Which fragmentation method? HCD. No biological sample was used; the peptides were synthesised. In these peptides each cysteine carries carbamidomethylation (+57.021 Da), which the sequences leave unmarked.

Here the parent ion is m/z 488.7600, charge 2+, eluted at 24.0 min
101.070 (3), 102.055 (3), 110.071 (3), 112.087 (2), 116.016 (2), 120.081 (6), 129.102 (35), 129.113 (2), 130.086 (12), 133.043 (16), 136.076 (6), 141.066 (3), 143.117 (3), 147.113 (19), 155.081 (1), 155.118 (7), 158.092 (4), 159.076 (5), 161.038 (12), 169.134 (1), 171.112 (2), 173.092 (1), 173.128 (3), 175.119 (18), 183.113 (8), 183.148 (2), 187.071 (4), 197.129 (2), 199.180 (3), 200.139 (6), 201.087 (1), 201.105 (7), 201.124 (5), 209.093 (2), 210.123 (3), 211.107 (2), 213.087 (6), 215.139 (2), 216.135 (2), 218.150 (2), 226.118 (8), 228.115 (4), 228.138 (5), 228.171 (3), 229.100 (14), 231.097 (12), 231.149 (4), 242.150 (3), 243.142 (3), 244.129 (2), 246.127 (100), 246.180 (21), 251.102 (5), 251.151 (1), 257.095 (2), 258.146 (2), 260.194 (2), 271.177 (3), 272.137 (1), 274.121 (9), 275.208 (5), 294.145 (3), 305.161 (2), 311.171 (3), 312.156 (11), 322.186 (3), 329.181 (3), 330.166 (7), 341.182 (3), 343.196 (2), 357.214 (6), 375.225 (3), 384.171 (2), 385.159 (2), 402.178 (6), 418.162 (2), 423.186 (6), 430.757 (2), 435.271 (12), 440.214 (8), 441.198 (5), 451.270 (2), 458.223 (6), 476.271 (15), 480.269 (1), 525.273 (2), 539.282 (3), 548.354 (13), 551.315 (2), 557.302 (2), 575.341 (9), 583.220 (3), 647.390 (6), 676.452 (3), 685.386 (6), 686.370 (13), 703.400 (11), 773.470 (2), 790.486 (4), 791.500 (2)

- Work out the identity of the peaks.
  147.113 -> y1; 246.180 -> y2; 375.225 -> y3; 476.271 -> y4; 575.341 -> y5; 703.400 -> y6; 274.121 -> b2; 402.178 -> b3; 129.102 -> y1-H2O; 130.086 -> y1-NH3; 228.171 -> y2-H2O; 357.214 -> y3-H2O; 685.386 -> y6-H2O; 686.370 -> y6-NH3; 343.196 -> y6-H2O^2+; 384.171 -> b3-H2O; 385.159 -> b3-NH3; 133.043 -> a1; 246.127 -> a2; 311.171 -> internal QVT-H2O; 312.156 -> internal VTE-H2O; 329.181 -> internal QVT; 330.166 -> internal VTE; 458.223 -> internal QVTE; 101.070 -> imm Q; 102.055 -> imm E

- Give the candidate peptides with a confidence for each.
  1. CIQVTEVK	0.99